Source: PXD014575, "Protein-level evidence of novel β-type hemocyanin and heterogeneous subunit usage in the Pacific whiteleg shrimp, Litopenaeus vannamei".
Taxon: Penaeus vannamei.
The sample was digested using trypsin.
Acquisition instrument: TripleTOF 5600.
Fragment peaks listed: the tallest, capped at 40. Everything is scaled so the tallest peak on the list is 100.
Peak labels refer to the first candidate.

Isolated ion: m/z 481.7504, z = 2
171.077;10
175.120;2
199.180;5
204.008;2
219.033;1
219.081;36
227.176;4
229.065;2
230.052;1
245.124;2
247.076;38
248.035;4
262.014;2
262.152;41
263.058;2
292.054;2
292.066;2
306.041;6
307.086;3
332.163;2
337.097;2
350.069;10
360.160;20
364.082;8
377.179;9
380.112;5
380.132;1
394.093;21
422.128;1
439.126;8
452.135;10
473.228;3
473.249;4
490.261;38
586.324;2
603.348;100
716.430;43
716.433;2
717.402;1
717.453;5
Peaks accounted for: 175.120 -> y1 | 262.152 -> y2 | 377.179 -> y3 | 490.261 -> y4 | 603.348 -> y5 | 716.430 -> y6 | 247.076 -> b2 | 360.160 -> b3 | 473.249 -> b4 | 586.324 -> b5 | 245.124 -> y2-NH3 | 229.065 -> b2-H2O | 219.081 -> a2 | 332.163 -> a3 | 199.180 -> internal II-CO | 227.176 -> internal II
Peptide: DMIIIDSR
Reliability: almost certain
Modifications: none | Precursor mass error: -4.2 ppm | Intensity explained: 76% | Protein match: Hemocyanin (C7M84_018725, A0A3R7P7W3) | Location: 302-309 | Precursor neutral mass: 961.486 Da | Residues the ladder does not order: D1-M2